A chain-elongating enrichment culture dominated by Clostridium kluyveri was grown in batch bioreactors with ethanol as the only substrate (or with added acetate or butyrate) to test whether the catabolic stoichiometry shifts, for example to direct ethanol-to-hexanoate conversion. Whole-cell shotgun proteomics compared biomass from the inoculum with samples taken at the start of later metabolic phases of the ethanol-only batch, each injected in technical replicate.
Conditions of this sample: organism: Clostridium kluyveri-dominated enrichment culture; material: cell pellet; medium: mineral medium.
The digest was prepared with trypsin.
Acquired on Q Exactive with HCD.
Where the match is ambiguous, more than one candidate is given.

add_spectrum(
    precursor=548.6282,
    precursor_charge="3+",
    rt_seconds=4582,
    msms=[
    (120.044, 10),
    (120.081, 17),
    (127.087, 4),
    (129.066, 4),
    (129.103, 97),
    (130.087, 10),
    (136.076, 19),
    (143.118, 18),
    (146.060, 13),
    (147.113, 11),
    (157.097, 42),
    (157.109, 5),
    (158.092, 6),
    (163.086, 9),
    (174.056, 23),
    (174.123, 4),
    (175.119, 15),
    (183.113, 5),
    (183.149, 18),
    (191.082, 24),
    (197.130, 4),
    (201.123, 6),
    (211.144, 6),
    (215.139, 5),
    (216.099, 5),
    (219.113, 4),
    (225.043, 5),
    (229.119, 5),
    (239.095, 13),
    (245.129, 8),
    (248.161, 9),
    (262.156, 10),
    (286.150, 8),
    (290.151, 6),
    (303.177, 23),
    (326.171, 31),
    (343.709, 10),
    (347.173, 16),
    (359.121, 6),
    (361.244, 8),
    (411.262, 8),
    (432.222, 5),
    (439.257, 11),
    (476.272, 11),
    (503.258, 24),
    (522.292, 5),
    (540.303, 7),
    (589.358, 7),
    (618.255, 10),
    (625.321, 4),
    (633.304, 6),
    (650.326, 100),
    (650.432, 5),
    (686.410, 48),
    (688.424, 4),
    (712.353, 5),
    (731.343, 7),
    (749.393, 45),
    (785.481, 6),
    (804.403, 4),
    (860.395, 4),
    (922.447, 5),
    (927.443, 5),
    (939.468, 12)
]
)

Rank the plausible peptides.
{"MKDNELQVPIDLTK": 0.99}

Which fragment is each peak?
147.11: y1; 248.16: y2; 361.24: y3; 476.27: y4; 589.36: y5; 686.41: y6; 343.71: y6^2; 785.48: y7; 618.26: b5; 731.34: b6; 749.39: b13^2; 129.10: y1-H2O; 130.09: y1-NH3; 347.17: a3; 326.17: internal PID; 359.12: internal DNE; 439.26: internal PIDL; 540.30: internal PIDLT